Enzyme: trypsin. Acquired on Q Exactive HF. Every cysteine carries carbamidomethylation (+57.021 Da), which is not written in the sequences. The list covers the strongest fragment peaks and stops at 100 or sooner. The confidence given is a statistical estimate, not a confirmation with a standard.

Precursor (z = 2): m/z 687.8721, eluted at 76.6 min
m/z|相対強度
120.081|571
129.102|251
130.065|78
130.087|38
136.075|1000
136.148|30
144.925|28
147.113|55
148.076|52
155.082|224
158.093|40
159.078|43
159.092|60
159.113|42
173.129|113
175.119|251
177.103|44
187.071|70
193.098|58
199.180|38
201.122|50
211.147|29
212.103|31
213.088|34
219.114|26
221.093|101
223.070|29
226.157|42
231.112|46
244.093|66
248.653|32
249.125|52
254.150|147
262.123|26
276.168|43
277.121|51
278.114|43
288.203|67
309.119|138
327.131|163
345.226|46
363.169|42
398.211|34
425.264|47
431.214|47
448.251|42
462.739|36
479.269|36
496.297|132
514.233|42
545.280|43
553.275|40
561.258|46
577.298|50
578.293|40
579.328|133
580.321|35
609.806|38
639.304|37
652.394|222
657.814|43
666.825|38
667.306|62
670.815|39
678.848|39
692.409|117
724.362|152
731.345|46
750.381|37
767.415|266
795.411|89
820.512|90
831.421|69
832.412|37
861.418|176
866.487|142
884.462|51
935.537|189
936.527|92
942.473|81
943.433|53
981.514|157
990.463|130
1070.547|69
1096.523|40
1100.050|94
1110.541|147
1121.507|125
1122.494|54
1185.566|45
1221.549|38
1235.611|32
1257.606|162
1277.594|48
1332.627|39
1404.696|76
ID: [Gln->pyro-Glu]-QSQIDKLYAGLR (0.99)
Mods: cyclisation to pyroglutamate on the N-terminus; Chemical formula: C61H99N17O19; Precursor mass error: -0.5 ppm; Intensity explained: 27%; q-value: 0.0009
Fragment annotation:
136.075	Imm-Y
158.093	y1-17
175.119	y1
288.203	y2
309.119	b3-18
327.131	b3
345.226	y3
579.328	y5
580.321	y10-17^2
692.409	y6
820.512	y7
935.537	y8
942.473	b8-17